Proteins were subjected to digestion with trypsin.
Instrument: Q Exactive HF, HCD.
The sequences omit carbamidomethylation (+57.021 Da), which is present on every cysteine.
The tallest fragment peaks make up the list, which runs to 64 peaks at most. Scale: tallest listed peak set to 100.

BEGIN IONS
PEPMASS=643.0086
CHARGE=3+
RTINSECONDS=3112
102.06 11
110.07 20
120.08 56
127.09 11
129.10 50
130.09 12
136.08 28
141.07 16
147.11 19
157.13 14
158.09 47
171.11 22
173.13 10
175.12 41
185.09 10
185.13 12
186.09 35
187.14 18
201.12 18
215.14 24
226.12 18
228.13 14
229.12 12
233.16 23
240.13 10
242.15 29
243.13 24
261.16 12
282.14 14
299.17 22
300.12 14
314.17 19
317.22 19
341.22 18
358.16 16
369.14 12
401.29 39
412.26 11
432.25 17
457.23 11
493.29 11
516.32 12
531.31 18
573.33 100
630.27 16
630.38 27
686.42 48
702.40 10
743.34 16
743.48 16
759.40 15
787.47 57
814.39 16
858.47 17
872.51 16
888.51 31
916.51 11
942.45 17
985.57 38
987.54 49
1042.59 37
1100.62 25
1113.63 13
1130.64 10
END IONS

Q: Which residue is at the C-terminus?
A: R = arginine.

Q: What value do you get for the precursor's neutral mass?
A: 1926.004 Da, which is the difference m/z − 1.00728 multiplied by 3.

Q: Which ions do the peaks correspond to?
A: 573.33 is y5, 787.47 is y7, 686.42 is y6, 158.09 is y1-NH3, 175.12 is y1, 401.29 is y3, 985.57 is y9, 1042.59 is y10, 888.51 is y8, 226.12 is b2-H2O, 942.45 is b10, 814.39 is b8, 630.27 is b6, 300.12 is int. PSD, 1113.63 is y11, 516.32 is y4, 493.29 is y9²⁺

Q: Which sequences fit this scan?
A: DKPSDSIAAGPTTLGDLLR (secure)